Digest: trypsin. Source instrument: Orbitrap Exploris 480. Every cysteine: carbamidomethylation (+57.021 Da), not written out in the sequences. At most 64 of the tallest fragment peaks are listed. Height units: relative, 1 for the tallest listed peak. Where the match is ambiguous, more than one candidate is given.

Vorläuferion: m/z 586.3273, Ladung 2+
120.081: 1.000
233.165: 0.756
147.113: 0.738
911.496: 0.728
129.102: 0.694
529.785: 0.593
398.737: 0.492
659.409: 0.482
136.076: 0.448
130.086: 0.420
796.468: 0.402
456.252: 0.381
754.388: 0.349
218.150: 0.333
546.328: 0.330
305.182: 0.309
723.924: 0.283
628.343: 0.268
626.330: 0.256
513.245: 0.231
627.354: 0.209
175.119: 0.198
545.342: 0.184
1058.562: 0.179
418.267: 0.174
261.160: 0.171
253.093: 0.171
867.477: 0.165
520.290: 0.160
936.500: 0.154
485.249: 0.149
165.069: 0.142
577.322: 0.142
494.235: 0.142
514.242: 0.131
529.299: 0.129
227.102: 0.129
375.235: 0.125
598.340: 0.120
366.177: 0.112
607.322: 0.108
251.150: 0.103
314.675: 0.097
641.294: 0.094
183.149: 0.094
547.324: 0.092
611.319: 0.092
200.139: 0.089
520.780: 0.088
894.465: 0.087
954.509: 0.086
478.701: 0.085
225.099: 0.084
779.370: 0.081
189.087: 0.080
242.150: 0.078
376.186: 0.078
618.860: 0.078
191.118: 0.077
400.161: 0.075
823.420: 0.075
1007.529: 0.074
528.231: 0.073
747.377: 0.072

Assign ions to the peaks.
  147.113 y1 +K
  218.150 y2 +A
  305.182 y3 +S
  418.267 y4 +L
  546.328 y5 +Q
  659.409 y6 +L
  796.468 y7 +H
  398.737 y7²⁺
  911.496 y8 +D
  456.252 y8²⁺
  1058.562 y9 +F
  529.785 y9²⁺
  261.160 b2 +LF
  376.186 b3 +D
  513.245 b4 +H
  626.330 b5 +L
  754.388 b6 +Q
  867.477 b7 +L
  954.509 b8 +S
  129.102 y1-H2O
  130.086 y1-NH3
  200.139 y2-H2O
  529.299 y5-NH3
  894.465 y8-NH3
  520.780 y9-H2O²⁺
  936.500 b8-H2O
  1007.529 b9-H2O
  233.165 a2
  485.249 a4
  577.322 parent-H2O²⁺
  225.099 int DH-CO
  242.150 int LQ
  251.150 int HL
  253.093 int DH
  366.177 int DHL
  400.161 int FDH
  494.235 int DHLQ
  120.081 imm F

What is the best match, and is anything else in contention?
LFDHLQLSAK
Assignment confidence: almost certain
Also possible: none

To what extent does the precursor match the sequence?
The computed m/z is 586.3271; the error is therefore +0.3 ppm.

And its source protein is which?
Alpha-2-macroglobulin (LOC127362163, A0A8P4KEH9), residues 324 to 333; it is shared, with other genes numbering 3.

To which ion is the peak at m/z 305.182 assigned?
Peak at m/z 305.182, assigned y3: the last 3 residues (SAK), charge 1+.

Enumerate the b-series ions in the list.
b2, b3, b4, b5, b6, b7 and b8.